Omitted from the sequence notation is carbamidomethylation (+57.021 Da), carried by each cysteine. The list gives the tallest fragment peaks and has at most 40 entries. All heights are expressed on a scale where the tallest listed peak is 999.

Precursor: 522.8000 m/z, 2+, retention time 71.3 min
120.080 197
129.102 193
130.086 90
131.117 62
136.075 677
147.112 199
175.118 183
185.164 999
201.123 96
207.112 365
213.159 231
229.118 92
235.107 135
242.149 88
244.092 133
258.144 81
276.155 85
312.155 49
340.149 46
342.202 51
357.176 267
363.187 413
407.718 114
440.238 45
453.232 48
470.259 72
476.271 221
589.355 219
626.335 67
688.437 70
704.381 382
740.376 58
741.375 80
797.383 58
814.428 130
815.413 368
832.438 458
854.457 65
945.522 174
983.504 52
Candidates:
- VLQDLLSEK (very high, 99%)
PTMs: none
Chemical formula: C46H81N11O16
Bond coverage: 8 of 8
What each peak is: 129.102 y1-H2O+, 130.086 y1-NH3+, 147.112 y1+, 185.164 a2+, 201.123 int LS, 213.159 b2+, 229.118 int DL, 242.149 int LQ, 244.092 int QD, 258.144 y2-H2O+, 276.155 y2+, 342.202 int DLL, 357.176 int LQD, 363.187 y3+, 407.718 y7-H2O++, 470.259 int LQDL, 476.271 y4+, 589.355 y5+, 704.381 y6+, 814.428 y7-H2O+, 815.413 y7-NH3+, 832.438 y7+, 945.522 y8+

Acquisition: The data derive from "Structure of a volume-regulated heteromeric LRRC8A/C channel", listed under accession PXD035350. Species listed for the study: Homo sapiens and Mus musculus. Proteolysis was carried out with trypsin. Tandem mass spectra were obtained on Orbitrap Exploris 480.